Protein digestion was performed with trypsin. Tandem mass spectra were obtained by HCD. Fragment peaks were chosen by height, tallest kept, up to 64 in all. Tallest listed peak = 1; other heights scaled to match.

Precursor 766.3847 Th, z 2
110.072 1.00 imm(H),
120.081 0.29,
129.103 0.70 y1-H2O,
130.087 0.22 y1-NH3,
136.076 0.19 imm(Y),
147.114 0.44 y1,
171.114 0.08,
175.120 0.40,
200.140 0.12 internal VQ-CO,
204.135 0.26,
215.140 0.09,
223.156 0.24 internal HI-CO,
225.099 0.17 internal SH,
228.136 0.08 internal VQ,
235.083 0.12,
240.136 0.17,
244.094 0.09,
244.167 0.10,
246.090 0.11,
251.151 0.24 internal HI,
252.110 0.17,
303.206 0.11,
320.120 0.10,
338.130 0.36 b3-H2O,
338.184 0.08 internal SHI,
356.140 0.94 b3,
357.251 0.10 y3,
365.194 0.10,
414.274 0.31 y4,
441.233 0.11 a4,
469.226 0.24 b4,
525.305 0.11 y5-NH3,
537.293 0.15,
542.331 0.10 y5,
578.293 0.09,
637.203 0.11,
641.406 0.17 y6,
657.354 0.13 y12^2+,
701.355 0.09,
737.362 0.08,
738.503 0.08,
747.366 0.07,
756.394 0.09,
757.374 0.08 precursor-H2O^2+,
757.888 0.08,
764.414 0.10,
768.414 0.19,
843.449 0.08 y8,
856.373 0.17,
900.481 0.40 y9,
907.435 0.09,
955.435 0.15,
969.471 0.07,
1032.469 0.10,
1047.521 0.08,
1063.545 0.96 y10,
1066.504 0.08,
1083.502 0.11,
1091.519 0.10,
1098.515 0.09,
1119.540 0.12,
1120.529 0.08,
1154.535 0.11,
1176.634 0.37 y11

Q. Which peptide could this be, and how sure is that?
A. MSHIYGSDVQGPIK
How sure: 99%

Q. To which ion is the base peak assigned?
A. For m/z 110.072, the assignment is imm(H): the immonium ion of histidine.